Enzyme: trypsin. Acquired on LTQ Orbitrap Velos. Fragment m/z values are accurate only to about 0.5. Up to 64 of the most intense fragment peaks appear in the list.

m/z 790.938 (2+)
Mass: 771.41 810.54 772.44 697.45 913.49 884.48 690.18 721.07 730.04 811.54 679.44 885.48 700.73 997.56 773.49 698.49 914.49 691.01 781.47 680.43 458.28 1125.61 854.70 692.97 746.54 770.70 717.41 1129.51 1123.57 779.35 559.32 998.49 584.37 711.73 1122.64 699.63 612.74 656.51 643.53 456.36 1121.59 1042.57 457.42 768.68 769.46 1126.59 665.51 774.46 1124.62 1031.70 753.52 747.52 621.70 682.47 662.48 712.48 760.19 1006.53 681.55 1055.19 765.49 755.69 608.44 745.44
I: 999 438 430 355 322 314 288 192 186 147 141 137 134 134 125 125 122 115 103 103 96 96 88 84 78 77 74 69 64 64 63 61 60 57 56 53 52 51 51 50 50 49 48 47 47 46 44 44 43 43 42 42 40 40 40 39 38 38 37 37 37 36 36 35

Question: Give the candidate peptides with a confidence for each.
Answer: AISALQILPDTPWR
Confidence in the match: secure

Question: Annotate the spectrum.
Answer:
| m/z | ion |
|---|---|
| 456.36 | b5 |
| 458.28 | y3 |
| 559.32 | y4 |
| 584.37 | b6 |
| 679.44 | b7-H2O |
| 697.45 | b7 |
| 698.49 | b7+i |
| 771.41 | y6 |
| 772.44 | y6+i |
| 810.54 | b8 |
| 811.54 | b8+i |
| 884.48 | y7 |
| 885.48 | y7+i |
| 997.56 | y8 |
| 998.49 | y8+i |
| 1123.57 | b11 |
| 1124.62 | b11+i |
| 1125.61 | y9 |
| 1126.59 | y9+i |

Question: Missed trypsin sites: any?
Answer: Count: 0.